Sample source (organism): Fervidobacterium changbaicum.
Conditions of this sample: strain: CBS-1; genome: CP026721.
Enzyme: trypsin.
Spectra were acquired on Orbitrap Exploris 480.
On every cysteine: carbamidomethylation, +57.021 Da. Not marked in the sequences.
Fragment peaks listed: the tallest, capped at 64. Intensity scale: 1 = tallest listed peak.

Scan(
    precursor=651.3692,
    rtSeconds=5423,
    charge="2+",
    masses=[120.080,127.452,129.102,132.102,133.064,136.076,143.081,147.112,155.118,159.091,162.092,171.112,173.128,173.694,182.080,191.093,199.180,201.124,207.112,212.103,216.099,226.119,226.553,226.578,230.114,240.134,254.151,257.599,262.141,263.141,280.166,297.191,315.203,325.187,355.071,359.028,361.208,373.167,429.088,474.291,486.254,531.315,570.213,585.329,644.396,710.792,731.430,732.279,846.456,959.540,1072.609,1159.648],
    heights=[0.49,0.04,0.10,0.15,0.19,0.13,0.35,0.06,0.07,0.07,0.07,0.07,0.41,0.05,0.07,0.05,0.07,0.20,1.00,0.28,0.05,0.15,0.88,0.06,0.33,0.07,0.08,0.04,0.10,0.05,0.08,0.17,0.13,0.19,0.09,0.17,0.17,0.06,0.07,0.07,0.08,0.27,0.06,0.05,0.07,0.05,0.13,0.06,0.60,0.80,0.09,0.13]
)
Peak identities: 147.112 (y1), 262.141 (y2), 361.208 (y3), 474.291 (y4), 531.315 (y5), 644.396 (y6), 731.430 (y7), 846.456 (y8), 959.540 (y9), 1159.648 (y11), 143.081 (b2), 230.114 (b3), 129.102 (y1-H2O), 212.103 (b3-H2O), 325.187 (b4-H2O)
Top hit: AASILDSLGLVDK (prob. 99%)
Mods: none
Chemical formula: C57H100N14O20
Theoretical neutral mass: 1300.7238 Da
Precursor error: +0.0 ppm
Bonds covered: 11 of 12
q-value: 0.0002
From protein: ABC transporter substrate-binding protein (CBS1_02645, A0ABX5QQT9)
Order taken from the database: none